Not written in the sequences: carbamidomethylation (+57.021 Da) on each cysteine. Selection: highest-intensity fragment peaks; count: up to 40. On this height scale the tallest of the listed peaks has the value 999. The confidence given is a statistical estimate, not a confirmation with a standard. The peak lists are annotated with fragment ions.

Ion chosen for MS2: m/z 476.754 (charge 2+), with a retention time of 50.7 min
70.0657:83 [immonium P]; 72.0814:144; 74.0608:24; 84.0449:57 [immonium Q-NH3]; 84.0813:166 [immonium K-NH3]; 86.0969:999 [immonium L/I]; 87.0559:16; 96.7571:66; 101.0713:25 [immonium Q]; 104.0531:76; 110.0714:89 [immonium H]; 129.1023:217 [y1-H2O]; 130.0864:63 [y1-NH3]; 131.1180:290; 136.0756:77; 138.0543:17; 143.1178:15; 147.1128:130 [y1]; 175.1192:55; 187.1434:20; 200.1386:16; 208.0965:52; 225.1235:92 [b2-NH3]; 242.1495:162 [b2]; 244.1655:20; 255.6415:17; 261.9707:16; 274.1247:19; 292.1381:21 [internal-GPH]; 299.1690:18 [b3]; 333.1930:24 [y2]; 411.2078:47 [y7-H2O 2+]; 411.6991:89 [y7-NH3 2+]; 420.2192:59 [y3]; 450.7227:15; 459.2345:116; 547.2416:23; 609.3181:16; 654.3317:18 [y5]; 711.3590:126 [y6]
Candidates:
#1 LQGPHSWK (prob. 99%)
PTMs: none
Calculated monoisotopic mass: 951.4926 Da
Cleavages seen: 5 of 7
Source protein: Flavin-containing monooxygenase (TRIADDRAFT_29160, B3S5B6)
Location: 469-476
Measured neutral mass: 951.493 Da
Residues whose order the peaks leave open: L1-Q2, P4-H5

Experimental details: Sampled organism(s): Trichoplax sp. H2. Recorded for this sample: material: whole animals. The proteins had been digested by trypsin. Data were collected with HCD fragmentation on Q Exactive.